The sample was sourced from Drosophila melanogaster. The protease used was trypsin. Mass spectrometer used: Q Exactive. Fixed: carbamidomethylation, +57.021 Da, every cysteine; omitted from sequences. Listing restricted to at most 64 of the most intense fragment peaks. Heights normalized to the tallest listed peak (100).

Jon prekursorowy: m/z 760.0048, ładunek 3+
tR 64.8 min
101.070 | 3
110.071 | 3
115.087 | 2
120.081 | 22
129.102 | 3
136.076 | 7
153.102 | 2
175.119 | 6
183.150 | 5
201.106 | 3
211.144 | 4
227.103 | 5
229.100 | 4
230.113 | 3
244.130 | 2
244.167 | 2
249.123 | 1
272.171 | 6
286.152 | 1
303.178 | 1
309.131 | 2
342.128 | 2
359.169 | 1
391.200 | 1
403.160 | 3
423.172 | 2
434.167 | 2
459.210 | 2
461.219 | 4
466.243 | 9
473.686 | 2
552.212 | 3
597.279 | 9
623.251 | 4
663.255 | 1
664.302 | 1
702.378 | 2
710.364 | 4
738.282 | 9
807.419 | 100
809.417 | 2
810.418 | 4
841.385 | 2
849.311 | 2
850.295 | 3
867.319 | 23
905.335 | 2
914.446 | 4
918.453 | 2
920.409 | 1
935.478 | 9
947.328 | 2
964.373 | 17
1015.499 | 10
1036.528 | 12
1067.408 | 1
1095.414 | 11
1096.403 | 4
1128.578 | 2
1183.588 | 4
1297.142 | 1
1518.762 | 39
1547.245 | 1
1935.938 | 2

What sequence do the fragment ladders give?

A precursor at m/z 760.0048 with charge 3+ means a neutral mass of 2276.993 Da.

Start at 19.018 (water plus a proton) and follow the y series from the C-terminus:
y1 175.119: +156.101 = R
y2 303.178: +128.059 = Q
y3 466.243: +163.065 = Y
y4 597.279: +131.036 = M
y5 710.364: +113.085 = L/I
y6 807.419: +97.055 = P
y7 935.478: +128.059 = Q
y8 1036.528: +101.050 = T
y9 1183.588: +147.060 = F
How far from the last y ion to MH+? 1094.41 = an open gap

In the b series, reading runs from the N-terminus and begins at a proton (1.007):
b ion 309.131: +308.124 = an open gap
b ion 423.172: +114.041 = N
b ion 552.212: +129.040 = E
b ion 623.251: +71.039 = A
b ion 738.282: +115.031 = D
b ion 867.319: +129.037 = E
b ion 964.373: +97.054 = P
b ion 1095.414: +131.041 = M

Sequence with mass gaps: [308.124 Da]NEADEPMFTQPLMYQR. L stands for leucine or isoleucine, which have the same mass.

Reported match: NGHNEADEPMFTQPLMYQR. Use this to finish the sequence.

NGH accounts for the 308.124 gap (calc. 308.123).
Total: 2276.994 Da calculated, 2276.993 Da from the precursor.

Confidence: 99%
Ions assigned: 175.119 is y1; 303.178 is y2; 466.243 is y3; 597.279 is y4; 710.364 is y5; 807.419 is y6; 935.478 is y7; 1036.528 is y8; 1183.588 is y9; 309.131 is b3; 423.172 is b4; 552.212 is b5; 623.251 is b6; 738.282 is b7; 867.319 is b8; 434.167 is b8(2+); 964.373 is b9; 1095.414 is b10; 286.152 is y2-NH3; 918.453 is y7-NH3; 849.311 is b8-H2O; 850.295 is b8-NH3; 473.686 is b9-H2O(2+); 663.255 is b12-H2O(2+); 183.150 is PL-CO internal; 201.106 is PM-CO internal; 211.144 is PL internal; 227.103 is EP internal; 229.100 is PM internal; 230.113 is TQ internal; 249.123 is FT internal; 342.128 is DEP internal; 101.070 is immonium Q; 110.071 is immonium H; 120.081 is immonium F; 136.076 is immonium Y